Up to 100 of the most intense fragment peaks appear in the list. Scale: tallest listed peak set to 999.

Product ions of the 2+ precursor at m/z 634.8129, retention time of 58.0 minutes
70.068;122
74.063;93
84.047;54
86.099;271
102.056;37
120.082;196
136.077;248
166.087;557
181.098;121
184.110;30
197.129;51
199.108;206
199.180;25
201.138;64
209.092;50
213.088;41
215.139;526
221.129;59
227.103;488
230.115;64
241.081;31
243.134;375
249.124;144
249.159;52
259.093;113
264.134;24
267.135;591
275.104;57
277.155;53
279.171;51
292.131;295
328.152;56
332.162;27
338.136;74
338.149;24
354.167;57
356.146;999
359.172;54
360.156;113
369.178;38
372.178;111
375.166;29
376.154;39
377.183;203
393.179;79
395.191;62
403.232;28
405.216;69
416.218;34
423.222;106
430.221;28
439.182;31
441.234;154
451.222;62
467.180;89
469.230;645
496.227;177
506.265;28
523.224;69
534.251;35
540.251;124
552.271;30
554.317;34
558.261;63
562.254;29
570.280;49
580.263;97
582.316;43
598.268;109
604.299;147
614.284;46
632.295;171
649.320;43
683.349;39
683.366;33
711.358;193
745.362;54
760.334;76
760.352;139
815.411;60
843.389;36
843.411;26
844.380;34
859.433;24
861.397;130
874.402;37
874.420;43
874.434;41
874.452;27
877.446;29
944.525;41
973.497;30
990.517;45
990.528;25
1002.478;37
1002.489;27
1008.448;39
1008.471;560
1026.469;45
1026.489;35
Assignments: 166.087 y1 +F; 267.135 y2 +T; 395.191 y3 +Q; 558.261 y4 +Y; 1026.469 y8; 243.134 b2 +LE; 469.230 b4 +PE; 598.268 b5 +E; 711.358 b6 +L; 874.420 b7 +Y; 1002.478 b8 +Q; 249.124 y2-H2O; 377.183 y3-H2O; 540.251 y4-H2O; 1008.471 y8-H2O; 451.222 b4-H2O; 580.263 b5-H2O; 215.139 a2; 441.234 a4; 570.280 a5; 683.366 a6; 199.108 int(EP-CO); 209.092 int(EP-H2O); 227.103 int(EP); 230.115 int(QT); 241.081 int(EE-H2O); 249.159 int(LY-CO); 259.093 int(EE); 264.134 int(YQ-CO); 277.155 int(LY); 292.131 int(YQ); 338.136 int(EPE-H2O); 354.167 int(EEL-H2O); 356.146 int(EPE); 372.178 int(EEL); 375.166 int(YQT-H2O); 393.179 int(YQT); 405.216 int(LYQ); 506.265 int(LYQT); 632.295 int(PEELY); 760.352 int(PEELYQ); 70.068 Imm-P; 86.099 Imm-L/I; 102.056 Imm-E; 120.082 Imm-F; 136.077 Imm-Y
Top candidate: LEPEELYQTF
Probability: 0.99
Calculated monoisotopic mass: 1267.5972 Da | Error: +11.0 ppm | Matched intensity: 75% | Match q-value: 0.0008 | From protein: Elongation factor 2 (EEF2, P13639) | Residues: 169-178 | Organism: Homo sapiens | Precursor neutral mass: 1267.611 Da

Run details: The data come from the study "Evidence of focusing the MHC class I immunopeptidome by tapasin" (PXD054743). The sample was obtained from Homo sapiens. Conditions of this sample: strain: LCL 721.220; material: B-lymphoblast cell line; genotype: HLA-B*44:05 with tapasin; extract: MHC class I immunoaffinity purified peptides, acid eluted; fraction: 4. The peptides under study were measured in the absence of a protease digestion step. The spectra were recorded on TripleTOF 5600.